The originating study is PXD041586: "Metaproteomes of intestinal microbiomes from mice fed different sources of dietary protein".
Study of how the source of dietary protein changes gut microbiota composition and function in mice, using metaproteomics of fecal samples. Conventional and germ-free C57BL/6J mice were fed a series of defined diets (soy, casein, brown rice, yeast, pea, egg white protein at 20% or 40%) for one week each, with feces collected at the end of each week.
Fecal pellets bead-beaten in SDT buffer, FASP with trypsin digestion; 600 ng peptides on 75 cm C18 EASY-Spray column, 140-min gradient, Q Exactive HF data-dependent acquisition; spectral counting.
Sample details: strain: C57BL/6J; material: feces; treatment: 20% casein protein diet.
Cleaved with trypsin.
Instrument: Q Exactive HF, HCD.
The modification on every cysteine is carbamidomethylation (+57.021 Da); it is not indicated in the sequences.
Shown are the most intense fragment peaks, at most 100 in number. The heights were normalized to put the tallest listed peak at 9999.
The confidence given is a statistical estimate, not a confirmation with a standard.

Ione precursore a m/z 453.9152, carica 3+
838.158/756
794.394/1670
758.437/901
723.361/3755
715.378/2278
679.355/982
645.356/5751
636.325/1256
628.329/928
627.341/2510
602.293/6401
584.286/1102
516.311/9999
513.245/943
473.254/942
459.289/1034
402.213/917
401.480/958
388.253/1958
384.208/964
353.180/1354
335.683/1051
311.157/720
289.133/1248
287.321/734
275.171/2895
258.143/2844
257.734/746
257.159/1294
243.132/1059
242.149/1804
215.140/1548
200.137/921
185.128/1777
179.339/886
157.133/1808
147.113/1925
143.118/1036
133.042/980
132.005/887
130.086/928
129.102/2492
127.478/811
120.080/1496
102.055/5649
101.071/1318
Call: CKLAELEGALQK
Estimated probability: 99%
PTMs: only the fixed ones
Molecular formula: C58H102N16O19S
Calculated mass: 1358.7228 Da
Precursor error: +0.7 ppm
Matched intensity: 76%
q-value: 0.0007
Neutral mass: 1358.724 Da
Order not fixed by the main ion series: C1-K2
Peaks accounted for:
| m/z | ion |
|---|---|
| 101.07 | imm(Q) |
| 102.06 | imm(E) |
| 129.10 | y1-H2O |
| 130.09 | y1-NH3 |
| 133.04 | a1 |
| 147.11 | y1 |
| 157.13 | internal LA-CO |
| 185.13 | internal LA |
| 215.14 | internal EL-CO |
| 242.15 | internal LQ |
| 243.13 | internal EL |
| 257.16 | y2-H2O |
| 258.14 | y2-NH3 |
| 275.17 | y2 |
| 289.13 | b2 |
| 384.21 | b3-H2O |
| 388.25 | y3 |
| 402.21 | b3 |
| 459.29 | y4 |
| 473.25 | b4 |
| 516.31 | y5 |
| 584.29 | b5-H2O |
| 602.29 | b5 |
| 627.34 | y6-H2O |
| 628.33 | y6-NH3 |
| 645.36 | y6 |
| 715.38 | b6 |
| 758.44 | y7 |